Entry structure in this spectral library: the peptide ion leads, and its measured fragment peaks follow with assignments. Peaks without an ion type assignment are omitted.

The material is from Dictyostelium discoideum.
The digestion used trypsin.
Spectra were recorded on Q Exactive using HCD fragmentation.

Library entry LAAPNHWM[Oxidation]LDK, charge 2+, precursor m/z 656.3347
110.072 200 imm. H
129.103 440 y1-H2O
130.087 234 y1-NH3
147.113 498 y1
157.134 418 a2
185.129 999 b2
212.103 124 internal PN
256.166 132 b3
262.141 187 y2
349.163 91 internal PNH
375.224 82 y3
480.226 62 y7++
496.753 267 y8-CH4SO++
520.236 68 y8-NH3++
522.263 37 y4
528.752 408 y8++
532.272 116 y9-CH4SO++
535.244 77 internal PNHW
564.271 144 y9++
624.330 76 precursor-CH4SO++
624.837 105 precursor-CH4SO++ M+1
644.339 83 y5-CH4SO
708.342 120 y5
781.399 99 y6-CH4SO
845.398 134 y6
992.499 213 y8-CH4SO
1056.496 187 y8
How sure: 99%

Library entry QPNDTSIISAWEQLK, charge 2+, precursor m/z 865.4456
129.103 330 y1-H2O
147.113 179 y1
159.092 373 imm. W
208.109 310 b2-H2O
260.198 161 y2
323.135 293 b3-NH3
331.128 122 internal NDT
371.230 290 y3-NH3
388.255 126 y3
438.164 301 b4-NH3
517.301 278 y4
539.210 671 b5-NH3
703.385 306 y5
738.349 132 b7-H2O
774.410 142 y6
851.427 259 b8-H2O
856.438 999 precursor-H2O++
861.451 713 y7
974.533 891 y8
1009.499 320 b10-H2O
1027.491 457 b10
1028.489 529 b10 M+1
1087.616 318 y9
1174.650 451 y10
1275.689 339 y11
1324.635 143 b12-H2O
1325.624 280 b12-NH3
How sure: 99%

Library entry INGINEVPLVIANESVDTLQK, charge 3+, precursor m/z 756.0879
183.150 149 internal PL-CO
211.145 342 internal PL
216.098 106 internal NE-CO
217.082 107 internal ES
228.136 117 b2
244.094 500 internal NE
257.161 137 a3
258.145 121 y2-NH3
275.174 253 y2
285.156 452 b3
310.213 381 internal VPL
343.163 300 internal NEV
388.256 266 y3
489.306 346 y4
604.335 526 y5
641.327 113 b6
703.401 388 y6
722.390 247 b7-H2O
723.372 491 b7-NH3
740.396 766 b7
790.434 901 y7
837.448 109 b8
919.481 325 y8
933.507 146 b9-NH3
950.533 614 b9
1016.507 118 y9-NH3
1032.576 145 b10-NH3
1033.524 999 y9
1049.609 390 b10
1087.515 202 y10-NH3
1104.563 524 y10
1217.635 130 y11
How sure: 99%

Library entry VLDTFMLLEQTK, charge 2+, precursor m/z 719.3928
120.082 309 imm. F
129.103 250 y1-H2O
130.087 63 y1-NH3
147.113 69 y1
185.166 999 a2
201.124 49 internal LD-CO
213.161 254 b2
217.083 173 internal DT
229.120 53 internal LD
248.162 82 y2
312.155 43 internal LDT-H2O
328.188 134 b3
330.168 64 internal LDT
346.140 146 internal DTF-H2O
358.211 54 y3-H2O
359.193 69 y3-NH3
364.152 74 internal DTF
371.192 54 internal LEQ
376.220 72 y3
505.263 241 y4
618.351 284 y5
731.431 214 y6
862.474 269 y7
1009.534 180 y8
1110.592 128 y9
1225.619 286 y10
How sure: 99%